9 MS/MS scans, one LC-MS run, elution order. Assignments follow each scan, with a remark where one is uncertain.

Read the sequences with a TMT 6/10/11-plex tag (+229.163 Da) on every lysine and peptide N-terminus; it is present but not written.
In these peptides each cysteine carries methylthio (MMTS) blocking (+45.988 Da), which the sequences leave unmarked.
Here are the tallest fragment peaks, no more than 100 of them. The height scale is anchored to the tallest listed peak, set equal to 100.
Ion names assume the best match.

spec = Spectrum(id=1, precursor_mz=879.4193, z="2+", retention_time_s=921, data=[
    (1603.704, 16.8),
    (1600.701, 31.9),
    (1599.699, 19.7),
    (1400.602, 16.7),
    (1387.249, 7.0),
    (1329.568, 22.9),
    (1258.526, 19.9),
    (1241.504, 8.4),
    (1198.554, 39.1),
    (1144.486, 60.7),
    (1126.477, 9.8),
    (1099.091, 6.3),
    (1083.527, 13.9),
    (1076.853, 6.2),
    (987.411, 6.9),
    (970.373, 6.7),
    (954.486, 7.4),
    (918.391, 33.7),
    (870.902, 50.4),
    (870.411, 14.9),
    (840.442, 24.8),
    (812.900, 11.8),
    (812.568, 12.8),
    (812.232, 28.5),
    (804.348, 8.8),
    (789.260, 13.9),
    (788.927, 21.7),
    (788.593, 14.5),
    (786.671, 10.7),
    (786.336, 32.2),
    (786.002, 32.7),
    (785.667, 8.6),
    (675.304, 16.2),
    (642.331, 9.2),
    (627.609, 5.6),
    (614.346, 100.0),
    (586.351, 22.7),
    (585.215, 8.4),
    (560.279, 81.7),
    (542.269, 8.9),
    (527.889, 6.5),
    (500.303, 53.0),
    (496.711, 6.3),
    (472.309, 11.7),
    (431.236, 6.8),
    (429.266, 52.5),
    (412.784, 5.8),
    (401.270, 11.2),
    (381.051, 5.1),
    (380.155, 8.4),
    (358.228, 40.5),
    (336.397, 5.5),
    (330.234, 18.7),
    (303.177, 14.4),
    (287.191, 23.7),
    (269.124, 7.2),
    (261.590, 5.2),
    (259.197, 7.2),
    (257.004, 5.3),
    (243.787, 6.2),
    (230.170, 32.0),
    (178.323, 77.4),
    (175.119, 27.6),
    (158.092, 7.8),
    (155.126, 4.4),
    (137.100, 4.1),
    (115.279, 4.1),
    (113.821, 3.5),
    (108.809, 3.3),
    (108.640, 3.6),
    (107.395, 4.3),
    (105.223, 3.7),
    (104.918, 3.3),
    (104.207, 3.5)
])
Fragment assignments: 175.119 = y1 | 303.177 = y2 | 431.236 = y3 | 560.279 = y4 | 675.304 = y5 | 804.348 = y6 | 918.391 = y7 | 1144.486 = y9 | 1258.526 = y10 | 1329.568 = y11 | 1400.602 = y12 | 287.191 = b1 | 358.228 = b2 | 429.266 = b3 | 500.303 = b4 | 614.346 = b5 | 840.442 = b7 | 954.486 = b8 | 1083.527 = b9 | 1198.554 = b10 | 158.092 = y1-NH3 | 542.269 = y4-H2O | 786.336 = y6-H2O | 1126.477 = y9-H2O | 1241.504 = y10-NH3 | 259.197 = a1 | 330.234 = a2 | 401.270 = a3 | 472.309 = a4 | 586.351 = a5 | 870.411 = precursor-H2O²⁺ | 870.902 = precursor-NH3²⁺ | 585.215 = internal PENED | 230.170 = cleaved tag
Top hit: GAAANPENEDQ[+0.9840]QQR 85%; or GAAANPENEDQQ[+0.9840]QR 10%
The peaks do not settle the modification site.
Calculated mass: 1756.8179 Da; Source protein: Talin-2 (Tln2, Q71LX4); Location: 880-893

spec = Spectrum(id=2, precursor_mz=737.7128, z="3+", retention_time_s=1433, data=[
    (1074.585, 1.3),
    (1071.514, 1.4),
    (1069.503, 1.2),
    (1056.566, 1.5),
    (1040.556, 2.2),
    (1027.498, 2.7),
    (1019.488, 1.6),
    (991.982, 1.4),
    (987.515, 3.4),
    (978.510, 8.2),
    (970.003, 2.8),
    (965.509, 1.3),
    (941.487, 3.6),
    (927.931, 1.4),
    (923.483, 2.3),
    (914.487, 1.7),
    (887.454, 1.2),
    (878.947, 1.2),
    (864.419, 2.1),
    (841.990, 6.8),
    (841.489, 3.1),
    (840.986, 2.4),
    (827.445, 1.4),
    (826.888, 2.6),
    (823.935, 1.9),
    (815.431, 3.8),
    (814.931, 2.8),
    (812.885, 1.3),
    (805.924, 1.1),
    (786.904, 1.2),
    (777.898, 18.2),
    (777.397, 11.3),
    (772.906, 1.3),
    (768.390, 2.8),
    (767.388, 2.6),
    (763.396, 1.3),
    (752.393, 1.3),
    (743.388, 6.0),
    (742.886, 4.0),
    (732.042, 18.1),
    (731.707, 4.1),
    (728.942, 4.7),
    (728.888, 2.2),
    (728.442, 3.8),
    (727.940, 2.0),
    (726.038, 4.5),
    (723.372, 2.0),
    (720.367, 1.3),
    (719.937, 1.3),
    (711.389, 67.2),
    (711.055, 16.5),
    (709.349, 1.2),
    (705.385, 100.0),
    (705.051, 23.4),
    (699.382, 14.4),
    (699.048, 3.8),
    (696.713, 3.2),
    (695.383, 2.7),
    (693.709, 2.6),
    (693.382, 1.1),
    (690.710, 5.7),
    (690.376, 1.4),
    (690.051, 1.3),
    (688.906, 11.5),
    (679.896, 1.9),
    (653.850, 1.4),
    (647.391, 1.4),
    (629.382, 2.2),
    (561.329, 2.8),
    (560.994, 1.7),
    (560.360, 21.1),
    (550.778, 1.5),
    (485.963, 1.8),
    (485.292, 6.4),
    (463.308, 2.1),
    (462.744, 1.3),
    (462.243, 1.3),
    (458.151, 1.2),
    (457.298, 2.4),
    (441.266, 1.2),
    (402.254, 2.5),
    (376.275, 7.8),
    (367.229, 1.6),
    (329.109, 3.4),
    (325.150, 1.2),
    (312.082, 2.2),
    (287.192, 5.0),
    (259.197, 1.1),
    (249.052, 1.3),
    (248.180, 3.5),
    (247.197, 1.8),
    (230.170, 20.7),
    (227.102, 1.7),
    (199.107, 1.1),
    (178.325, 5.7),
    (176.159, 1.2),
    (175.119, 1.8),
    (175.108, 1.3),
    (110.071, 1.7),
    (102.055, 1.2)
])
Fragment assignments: 376.275 = y1 | 463.308 = y2 | 560.360 = y3 | 287.192 = b1 | 485.292 = b3 | 827.445 = b7 | 941.487 = b8 | 1040.556 = b9 | 742.886 = b14²⁺ | 629.382 = y4-H3PO4 | 709.349 = y4-H2O | 814.931 = y15-H3PO4²⁺ | 923.483 = b8-H2O | 777.397 = b15-H3PO4²⁺ | 259.197 = a1 | 457.298 = a3 | 705.051 = precursor-H3PO4³⁺ | 731.707 = precursor-H2O³⁺ | 732.042 = precursor-NH3³⁺ | 230.170 = cleaved tag | 743.388 = b14²⁺+i | 777.898 = b15-H3PO4²⁺+i | 815.431 = y15-H3PO4²⁺+i
Top hit: GPTPSGTNVGSSGRS[+79.9663]PSK 75%; or GPTPSGTNVGSS[+79.9663]GRSPSK 15%; or GPTPSGTNVGS[+79.9663]SGRSPSK 10%
The peaks do not settle the modification site.
Source protein: Protein transport protein Sec61 subunit beta (Sec61b, Q9CQS8); Location: 3-20

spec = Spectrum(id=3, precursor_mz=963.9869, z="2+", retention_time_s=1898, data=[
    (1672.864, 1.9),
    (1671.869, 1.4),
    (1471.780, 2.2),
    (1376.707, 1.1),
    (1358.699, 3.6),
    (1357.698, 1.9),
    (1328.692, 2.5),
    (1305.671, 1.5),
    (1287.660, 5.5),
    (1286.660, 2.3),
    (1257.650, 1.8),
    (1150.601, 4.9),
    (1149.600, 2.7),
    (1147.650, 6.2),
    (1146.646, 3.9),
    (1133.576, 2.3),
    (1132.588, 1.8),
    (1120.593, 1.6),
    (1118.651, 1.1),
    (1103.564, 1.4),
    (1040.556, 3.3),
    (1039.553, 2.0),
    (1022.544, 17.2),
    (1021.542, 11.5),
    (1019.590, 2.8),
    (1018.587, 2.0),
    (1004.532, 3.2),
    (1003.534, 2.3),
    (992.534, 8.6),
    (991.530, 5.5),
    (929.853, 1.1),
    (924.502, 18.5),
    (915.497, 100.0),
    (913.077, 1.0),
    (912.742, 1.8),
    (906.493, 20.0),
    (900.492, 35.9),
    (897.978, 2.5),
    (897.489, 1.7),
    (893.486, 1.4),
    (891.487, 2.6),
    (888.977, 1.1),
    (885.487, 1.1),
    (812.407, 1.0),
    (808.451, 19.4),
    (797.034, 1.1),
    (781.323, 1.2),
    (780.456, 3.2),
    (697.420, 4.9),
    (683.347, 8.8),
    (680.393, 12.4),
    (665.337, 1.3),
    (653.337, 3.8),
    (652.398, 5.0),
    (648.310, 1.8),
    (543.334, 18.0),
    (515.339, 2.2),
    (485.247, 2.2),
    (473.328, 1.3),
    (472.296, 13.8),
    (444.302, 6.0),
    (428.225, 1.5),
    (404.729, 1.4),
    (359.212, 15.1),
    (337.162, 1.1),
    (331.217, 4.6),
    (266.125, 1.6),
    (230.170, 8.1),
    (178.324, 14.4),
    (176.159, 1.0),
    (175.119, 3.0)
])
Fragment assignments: 175.119 = y1 | 781.323 = y7 | 359.212 = b1 | 472.296 = b2 | 543.334 = b3 | 680.393 = b4 | 808.451 = b5 | 1018.587 = b7 | 1146.646 = b8 | 428.225 = y4-H3PO4 | 485.247 = y5-H3PO4 | 683.347 = y7-H3PO4 | 1021.542 = y10-H3PO4 | 1149.600 = y11-H3PO4 | 1286.660 = y12-H3PO4 | 1357.698 = y13-H3PO4 | 331.217 = a1 | 444.302 = a2 | 515.339 = a3 | 652.398 = a4 | 780.456 = a5 | 1118.651 = a8 | 337.162 = internal AHQ | 230.170 = cleaved tag
Top hit: EIAHQPLQPTGPS[+79.9663]SR 50%; or EIAHQPLQPTGPSS[+79.9663]R 45%
The peaks do not settle the modification site.
Source protein: Histidine-rich calcium-binding protein (Hrc, Q9WVE4); Location: 504-518

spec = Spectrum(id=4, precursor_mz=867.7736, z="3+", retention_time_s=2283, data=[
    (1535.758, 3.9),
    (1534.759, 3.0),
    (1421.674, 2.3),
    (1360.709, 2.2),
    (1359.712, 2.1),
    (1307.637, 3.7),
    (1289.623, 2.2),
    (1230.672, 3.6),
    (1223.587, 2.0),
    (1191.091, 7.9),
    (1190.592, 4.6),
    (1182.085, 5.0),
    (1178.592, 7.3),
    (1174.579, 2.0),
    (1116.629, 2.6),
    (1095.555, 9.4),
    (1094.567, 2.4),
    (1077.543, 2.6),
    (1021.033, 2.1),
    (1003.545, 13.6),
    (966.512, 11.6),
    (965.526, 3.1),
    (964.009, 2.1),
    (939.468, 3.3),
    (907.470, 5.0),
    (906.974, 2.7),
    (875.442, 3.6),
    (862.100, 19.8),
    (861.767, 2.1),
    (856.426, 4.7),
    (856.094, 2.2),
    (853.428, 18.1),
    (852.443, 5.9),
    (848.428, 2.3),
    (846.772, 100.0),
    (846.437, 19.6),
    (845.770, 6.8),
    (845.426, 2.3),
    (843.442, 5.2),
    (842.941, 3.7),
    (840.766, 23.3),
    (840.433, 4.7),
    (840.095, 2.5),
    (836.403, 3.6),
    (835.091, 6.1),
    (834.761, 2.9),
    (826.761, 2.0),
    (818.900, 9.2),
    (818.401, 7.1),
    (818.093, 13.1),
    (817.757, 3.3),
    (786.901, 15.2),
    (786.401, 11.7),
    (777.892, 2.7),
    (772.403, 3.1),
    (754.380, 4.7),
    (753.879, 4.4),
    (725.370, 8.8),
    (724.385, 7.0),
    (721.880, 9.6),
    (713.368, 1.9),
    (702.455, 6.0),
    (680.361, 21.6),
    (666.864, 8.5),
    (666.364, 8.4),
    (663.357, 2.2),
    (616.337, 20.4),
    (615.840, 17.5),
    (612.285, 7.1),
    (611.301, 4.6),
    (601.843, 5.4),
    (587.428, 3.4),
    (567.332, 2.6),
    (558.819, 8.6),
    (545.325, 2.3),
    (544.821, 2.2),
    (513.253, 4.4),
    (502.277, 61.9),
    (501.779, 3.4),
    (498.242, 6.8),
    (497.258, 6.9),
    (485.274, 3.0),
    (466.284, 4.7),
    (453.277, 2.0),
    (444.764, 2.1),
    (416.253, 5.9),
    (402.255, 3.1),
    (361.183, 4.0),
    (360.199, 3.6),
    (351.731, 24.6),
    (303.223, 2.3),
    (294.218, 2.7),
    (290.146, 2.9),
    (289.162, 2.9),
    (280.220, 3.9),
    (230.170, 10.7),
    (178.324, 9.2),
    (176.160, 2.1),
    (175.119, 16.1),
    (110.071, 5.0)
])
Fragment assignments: 175.119 = y1 | 289.162 = y2 | 360.199 = y3 | 497.258 = y4 | 611.301 = y5 | 724.385 = y6 | 852.443 = y7 | 965.526 = y8 | 1094.567 = y9 | 587.428 = b1 | 294.218 = b1²⁺ | 754.380 = b9²⁺ | 818.900 = b10²⁺ | 875.442 = b11²⁺ | 939.468 = b12²⁺ | 1077.543 = y9-NH3 | 861.767 = precursor-H2O³⁺ | 862.100 = precursor-NH3³⁺ | 110.071 = imm(H) | 230.170 = cleaved tag
Top hit: KMEGDLN[+0.9840]EMEIQLNHANR 25%; or KMEGDLNEMEIQLNHAN[+0.9840]R 20%; or KMEGDLNEMEIQ[+0.9840]LNHANR 15%; or KMEGDLNEMEIQLN[+0.9840]HANR 15%
The peaks do not settle the modification site.

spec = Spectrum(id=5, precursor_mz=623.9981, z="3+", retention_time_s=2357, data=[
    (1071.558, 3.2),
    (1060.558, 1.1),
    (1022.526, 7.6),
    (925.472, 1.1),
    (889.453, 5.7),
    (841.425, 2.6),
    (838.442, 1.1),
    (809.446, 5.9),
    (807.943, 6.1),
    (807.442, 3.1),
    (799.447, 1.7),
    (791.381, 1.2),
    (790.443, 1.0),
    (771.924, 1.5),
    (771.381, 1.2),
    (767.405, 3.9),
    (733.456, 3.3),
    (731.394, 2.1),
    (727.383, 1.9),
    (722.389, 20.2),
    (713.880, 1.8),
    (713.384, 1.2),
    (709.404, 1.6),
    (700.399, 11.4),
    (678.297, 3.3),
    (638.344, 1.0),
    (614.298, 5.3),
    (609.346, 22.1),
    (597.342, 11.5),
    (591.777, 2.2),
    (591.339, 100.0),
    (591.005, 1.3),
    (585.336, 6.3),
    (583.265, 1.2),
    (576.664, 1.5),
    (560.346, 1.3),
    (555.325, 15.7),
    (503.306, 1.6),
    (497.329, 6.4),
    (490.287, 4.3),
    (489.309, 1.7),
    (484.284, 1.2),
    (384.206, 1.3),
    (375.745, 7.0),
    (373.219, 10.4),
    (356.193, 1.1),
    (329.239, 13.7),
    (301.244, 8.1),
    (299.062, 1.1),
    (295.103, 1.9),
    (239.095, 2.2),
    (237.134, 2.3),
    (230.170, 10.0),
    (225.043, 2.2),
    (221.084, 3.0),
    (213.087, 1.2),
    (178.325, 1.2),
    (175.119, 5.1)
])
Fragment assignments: 175.119 = y1 | 373.219 = y3 | 771.381 = y14²⁺ | 329.239 = b1 | 497.329 = b3 | 375.745 = b5²⁺ | 503.306 = b8²⁺ | 609.346 = b10²⁺ | 356.193 = y3-NH3 | 555.325 = y5-H3PO4 | 767.405 = y7-H3PO4 | 384.206 = y7-H3PO4²⁺ | 838.442 = y8-H3PO4 | 925.472 = y9-H3PO4 | 1022.526 = y10-H3PO4 | 638.344 = y12-H3PO4²⁺ | 722.389 = y14-H3PO4²⁺ | 733.456 = b5-NH3 | 700.399 = b12-H3PO4²⁺ | 799.447 = b14-H3PO4²⁺ | 301.244 = a1 | 591.339 = precursor-H3PO4³⁺ | 213.087 = internal PD | 230.170 = cleaved tag
Top hit: VPAPRPSAPDLS[+79.9663]PTR 99%
Calculated mass: 1868.9713 Da; Peptide ends: one end was not made by the enzyme

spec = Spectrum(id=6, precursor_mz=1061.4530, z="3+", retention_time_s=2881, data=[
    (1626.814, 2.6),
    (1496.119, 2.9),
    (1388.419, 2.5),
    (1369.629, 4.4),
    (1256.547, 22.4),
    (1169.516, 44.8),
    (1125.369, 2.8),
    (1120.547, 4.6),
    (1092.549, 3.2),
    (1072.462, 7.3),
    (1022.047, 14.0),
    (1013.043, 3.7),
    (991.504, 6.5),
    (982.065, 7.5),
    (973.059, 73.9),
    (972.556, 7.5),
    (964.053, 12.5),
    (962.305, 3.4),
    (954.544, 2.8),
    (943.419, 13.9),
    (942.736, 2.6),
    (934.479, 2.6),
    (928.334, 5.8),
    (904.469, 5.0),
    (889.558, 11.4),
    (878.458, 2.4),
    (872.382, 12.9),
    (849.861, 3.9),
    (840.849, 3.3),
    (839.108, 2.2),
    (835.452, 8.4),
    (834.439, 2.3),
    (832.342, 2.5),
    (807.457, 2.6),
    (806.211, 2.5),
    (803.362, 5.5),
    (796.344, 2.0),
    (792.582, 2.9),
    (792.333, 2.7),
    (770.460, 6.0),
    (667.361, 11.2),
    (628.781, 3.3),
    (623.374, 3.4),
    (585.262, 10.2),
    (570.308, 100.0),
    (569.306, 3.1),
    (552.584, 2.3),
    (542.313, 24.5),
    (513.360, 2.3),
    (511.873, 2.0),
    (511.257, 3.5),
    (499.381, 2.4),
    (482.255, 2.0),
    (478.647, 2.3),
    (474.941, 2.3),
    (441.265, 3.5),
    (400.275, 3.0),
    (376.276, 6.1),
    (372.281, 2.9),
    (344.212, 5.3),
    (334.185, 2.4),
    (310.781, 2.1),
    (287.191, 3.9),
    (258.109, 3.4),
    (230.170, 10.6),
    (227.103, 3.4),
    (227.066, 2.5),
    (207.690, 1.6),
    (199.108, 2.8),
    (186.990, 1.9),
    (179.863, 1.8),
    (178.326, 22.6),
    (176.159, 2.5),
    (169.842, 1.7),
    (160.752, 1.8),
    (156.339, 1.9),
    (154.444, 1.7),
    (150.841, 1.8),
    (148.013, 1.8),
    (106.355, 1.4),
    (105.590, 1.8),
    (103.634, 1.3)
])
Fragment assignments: 376.276 = y1 | 287.191 = b1 | 344.212 = b2 | 441.265 = b3 | 570.308 = b4 | 667.361 = b5 | 835.452 = b7 | 904.469 = b8-H2O | 991.504 = b9-H2O | 1120.547 = b10-H2O | 542.313 = a4 | 807.457 = a7 | 230.170 = cleaved tag
Top hit: GGPEPPASSEM[+15.9949]DDN[+0.9840]SLSPEACYECK isolated at M+2 45%; or GGPEPPASSEM[+15.9949]DDNSLSPEACYECK isolated at M+3 45%
A deamidated peptide is hard to tell from a heavier isotope of the unmodified one.
Source protein: Fibrillin-1 (Fbn1, Q61554); Location: 2697-2721

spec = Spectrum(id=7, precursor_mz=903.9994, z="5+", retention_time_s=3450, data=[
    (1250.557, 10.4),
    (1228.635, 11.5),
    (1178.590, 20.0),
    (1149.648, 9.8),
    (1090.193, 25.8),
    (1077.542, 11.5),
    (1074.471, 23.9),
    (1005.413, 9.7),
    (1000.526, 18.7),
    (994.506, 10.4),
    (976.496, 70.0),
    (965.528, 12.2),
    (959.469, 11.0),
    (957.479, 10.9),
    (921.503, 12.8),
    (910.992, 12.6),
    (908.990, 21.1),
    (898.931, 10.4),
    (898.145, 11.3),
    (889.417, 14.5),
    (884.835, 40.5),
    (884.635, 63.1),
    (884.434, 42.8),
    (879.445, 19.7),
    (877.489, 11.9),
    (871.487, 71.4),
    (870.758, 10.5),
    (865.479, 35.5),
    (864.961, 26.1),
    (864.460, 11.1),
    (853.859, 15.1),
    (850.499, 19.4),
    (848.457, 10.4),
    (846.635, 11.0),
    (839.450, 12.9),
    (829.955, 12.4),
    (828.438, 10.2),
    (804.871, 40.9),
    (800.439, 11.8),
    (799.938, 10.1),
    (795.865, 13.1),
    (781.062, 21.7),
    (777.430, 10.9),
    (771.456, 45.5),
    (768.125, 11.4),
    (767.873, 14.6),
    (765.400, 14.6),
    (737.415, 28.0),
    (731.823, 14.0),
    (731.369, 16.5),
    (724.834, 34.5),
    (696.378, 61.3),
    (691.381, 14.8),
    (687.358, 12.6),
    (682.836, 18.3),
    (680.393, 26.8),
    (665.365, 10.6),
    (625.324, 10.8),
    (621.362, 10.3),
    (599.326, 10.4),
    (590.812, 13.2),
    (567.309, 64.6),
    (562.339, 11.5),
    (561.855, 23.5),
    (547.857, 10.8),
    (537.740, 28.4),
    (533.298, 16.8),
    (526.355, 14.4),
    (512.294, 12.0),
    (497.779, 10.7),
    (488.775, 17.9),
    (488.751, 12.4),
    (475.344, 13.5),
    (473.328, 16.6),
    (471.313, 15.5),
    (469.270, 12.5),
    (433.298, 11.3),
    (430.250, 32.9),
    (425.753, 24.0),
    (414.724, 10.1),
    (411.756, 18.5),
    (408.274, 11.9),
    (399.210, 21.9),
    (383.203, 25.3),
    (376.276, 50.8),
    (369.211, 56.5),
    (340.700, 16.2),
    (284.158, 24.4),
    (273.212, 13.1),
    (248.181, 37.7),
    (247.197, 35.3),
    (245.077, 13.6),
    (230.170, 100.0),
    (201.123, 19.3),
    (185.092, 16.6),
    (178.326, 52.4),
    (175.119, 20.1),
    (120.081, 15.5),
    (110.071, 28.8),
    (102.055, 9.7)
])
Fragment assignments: 175.119 = y1 | 399.210 = y3 | 512.294 = y4 | 599.326 = y5 | 696.378 = y6 | 1074.471 = y9 | 537.740 = y9²⁺ | 430.250 = b2 | 567.309 = b3 | 284.158 = b3²⁺ | 680.393 = b4 | 340.700 = b4²⁺ | 737.415 = b5 | 369.211 = b5²⁺ | 850.499 = b6 | 425.753 = b6²⁺ | 469.270 = b7²⁺ | 497.779 = b8²⁺ | 533.298 = b9²⁺ | 590.812 = b10²⁺ | 731.823 = b12²⁺ | 853.859 = b14²⁺ | 765.400 = y7-H3PO4 | 383.203 = y7-H3PO4²⁺ | 879.445 = y8-H3PO4 | 976.496 = y9-H3PO4 | 488.751 = y9-H3PO4²⁺ | 1077.542 = y10-H3PO4 | 1178.590 = y11-H3PO4 | 488.775 = b8-H2O²⁺ | 625.324 = b11-H3PO4²⁺ | 682.836 = b12-H3PO4²⁺ | 804.871 = b14-H3PO4²⁺ | 273.212 = a1 | 526.355 = internal PAK | 771.456 = internal PAKSAS | 102.055 = imm(E) | 110.071 = imm(H) | 230.170 = cleaved tag
Top hit: AEHLGLSGADS[+79.9663]DEDPAKSASGGDLNGCVTTPNS[+79.9663]PSLHSR isolated at M+2 98%
Calculated mass: 4512.9970 Da; Source protein: Protein cordon-bleu (Cobl, Q5NBX1); Location: 262-300

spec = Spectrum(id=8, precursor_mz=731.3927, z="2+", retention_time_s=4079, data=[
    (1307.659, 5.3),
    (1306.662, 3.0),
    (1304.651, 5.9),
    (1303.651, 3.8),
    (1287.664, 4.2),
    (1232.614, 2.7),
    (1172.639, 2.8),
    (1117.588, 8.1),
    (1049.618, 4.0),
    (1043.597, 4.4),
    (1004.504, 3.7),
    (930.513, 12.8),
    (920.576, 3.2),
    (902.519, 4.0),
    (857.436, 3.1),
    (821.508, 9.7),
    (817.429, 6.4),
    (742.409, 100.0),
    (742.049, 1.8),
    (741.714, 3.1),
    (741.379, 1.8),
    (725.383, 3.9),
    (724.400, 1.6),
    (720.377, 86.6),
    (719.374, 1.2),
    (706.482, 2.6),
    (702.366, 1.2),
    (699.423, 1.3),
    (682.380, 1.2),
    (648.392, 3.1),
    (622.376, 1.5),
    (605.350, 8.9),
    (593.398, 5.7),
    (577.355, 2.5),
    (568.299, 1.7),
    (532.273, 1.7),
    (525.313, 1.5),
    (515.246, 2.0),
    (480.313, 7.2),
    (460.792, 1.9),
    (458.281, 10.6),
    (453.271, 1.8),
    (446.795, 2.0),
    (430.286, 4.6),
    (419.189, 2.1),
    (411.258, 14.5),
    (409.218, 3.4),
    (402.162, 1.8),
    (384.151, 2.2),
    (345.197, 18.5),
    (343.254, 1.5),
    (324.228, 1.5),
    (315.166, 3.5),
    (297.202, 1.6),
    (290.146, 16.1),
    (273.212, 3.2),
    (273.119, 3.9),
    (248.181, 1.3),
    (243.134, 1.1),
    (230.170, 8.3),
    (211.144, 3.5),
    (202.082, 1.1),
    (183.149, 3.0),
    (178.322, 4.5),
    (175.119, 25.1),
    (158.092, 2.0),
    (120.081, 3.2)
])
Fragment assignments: 175.119 = y1 | 290.146 = y2 | 419.189 = y3 | 532.273 = y4 | 742.409 = y6 | 857.436 = y7 | 1004.504 = y8 | 1117.588 = y9 | 345.197 = b1 | 458.281 = b2 | 605.350 = b3 | 720.377 = b4 | 817.429 = b5 | 930.513 = b6 | 1043.597 = b7 | 1172.639 = b8 | 1287.664 = b9 | 158.092 = y1-NH3 | 273.119 = y2-NH3 | 402.162 = y3-NH3 | 515.246 = y4-NH3 | 724.400 = y6-H2O | 725.383 = y6-NH3 | 702.366 = b4-H2O | 430.286 = a2 | 577.355 = a3 | 902.519 = a6 | 183.149 = internal PI-CO | 211.144 = internal PI | 243.134 = internal IQ[+0.9840] | 324.228 = internal PII | 453.271 = internal PIIQ[+0.9840] | 568.299 = internal PIIQ[+0.9840]D | 120.081 = imm(F) | 230.170 = cleaved tag
Top hit: DLFDPIIQ[+0.9840]DR 99%
Calculated mass: 1460.7714 Da; Source protein: Creatine kinase M-type (Ckm, P07310); Location: 87-96

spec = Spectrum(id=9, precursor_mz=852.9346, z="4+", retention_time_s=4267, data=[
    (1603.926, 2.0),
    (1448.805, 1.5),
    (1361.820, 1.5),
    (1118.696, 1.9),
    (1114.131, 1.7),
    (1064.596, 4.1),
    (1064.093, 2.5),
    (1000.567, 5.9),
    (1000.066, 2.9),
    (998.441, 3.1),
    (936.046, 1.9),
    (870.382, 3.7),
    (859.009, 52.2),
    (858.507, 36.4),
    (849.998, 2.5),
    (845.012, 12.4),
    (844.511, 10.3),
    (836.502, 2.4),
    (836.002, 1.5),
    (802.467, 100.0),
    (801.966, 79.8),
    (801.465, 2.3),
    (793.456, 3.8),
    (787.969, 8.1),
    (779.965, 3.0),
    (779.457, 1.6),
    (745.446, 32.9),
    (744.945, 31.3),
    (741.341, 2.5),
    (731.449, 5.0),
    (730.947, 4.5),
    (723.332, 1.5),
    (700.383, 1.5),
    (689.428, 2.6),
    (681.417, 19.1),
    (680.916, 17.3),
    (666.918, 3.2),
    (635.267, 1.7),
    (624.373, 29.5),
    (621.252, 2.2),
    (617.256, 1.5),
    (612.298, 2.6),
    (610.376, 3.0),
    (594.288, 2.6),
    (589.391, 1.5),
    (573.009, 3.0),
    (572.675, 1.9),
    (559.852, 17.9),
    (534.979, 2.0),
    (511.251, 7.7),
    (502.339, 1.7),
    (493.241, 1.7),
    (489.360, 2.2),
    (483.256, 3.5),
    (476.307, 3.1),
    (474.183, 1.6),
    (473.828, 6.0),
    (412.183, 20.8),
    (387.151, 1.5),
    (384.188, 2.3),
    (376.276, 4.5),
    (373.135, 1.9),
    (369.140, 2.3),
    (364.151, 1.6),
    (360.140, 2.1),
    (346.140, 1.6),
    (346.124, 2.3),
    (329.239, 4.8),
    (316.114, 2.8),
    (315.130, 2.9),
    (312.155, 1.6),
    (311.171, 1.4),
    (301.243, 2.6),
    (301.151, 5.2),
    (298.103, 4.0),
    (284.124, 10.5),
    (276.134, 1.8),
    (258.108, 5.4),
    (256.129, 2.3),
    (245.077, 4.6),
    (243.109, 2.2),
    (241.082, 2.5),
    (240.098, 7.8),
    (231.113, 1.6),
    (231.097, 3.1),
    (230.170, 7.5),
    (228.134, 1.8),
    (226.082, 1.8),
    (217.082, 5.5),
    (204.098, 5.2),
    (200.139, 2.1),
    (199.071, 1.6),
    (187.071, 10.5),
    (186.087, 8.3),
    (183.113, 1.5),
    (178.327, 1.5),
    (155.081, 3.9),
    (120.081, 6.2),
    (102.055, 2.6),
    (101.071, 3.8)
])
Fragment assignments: 204.098 = y2 | 329.239 = b1 | 476.307 = b2 | 589.391 = b3 | 473.828 = b4²⁺ | 502.339 = b5²⁺ | 1118.696 = b6 | 559.852 = b6²⁺ | 624.373 = b7²⁺ | 680.916 = b8²⁺ | 744.945 = b9²⁺ | 801.966 = b10²⁺ | 858.507 = b11²⁺ | 1000.066 = b14²⁺ | 1064.093 = b15²⁺ | 186.087 = y2-H2O | 187.071 = y2-NH3 | 315.130 = y3-H2O | 316.114 = y3-NH3 | 793.456 = b10-NH3²⁺ | 849.998 = b11-NH3²⁺ | 301.243 = a1 | 284.124 = internal PGE | 346.124 = internal TDE | 346.140 = internal FTD-H2O | 360.140 = internal TEE | 364.151 = internal FTD | 369.140 = internal EEQ-H2O | 373.135 = internal DEQ | 387.151 = internal EEQ | 412.183 = internal PGEQ | 474.183 = internal TDEQ | 511.251 = internal PGEQV | 612.298 = internal PGEQVT | 101.071 = imm(Q) | 102.055 = imm(E) | 120.081 = imm(F) | 230.170 = cleaved tag | 681.417 = b8²⁺+i | 745.446 = b9²⁺+i | 802.467 = b10²⁺+i | 859.009 = b11²⁺+i | 1000.567 = b14²⁺+i | 1064.596 = b15²⁺+i
Top hit: VFLKGDELQNIPGEQVTEEQFTDEQG 99%
Calculated mass: 3407.7138 Da; Source protein: Isoform Mu7 of Ankyrin-1 (Ank1, Q02357-7); Location: 70-95; Peptide ends: one end was not made by the enzyme

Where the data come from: Sample species: Mus musculus. Sample details: strain: C57BL/6J; material: quadriceps muscle; extract: TiO2 phosphopeptide enrichment (acetyl-lysine flow-through); sex: male; mixed groups: young, aged, aged + Corylin, pooled reference. Peptides were generated by digestion with trypsin. Acquisition instrument: Orbitrap Fusion Lumos.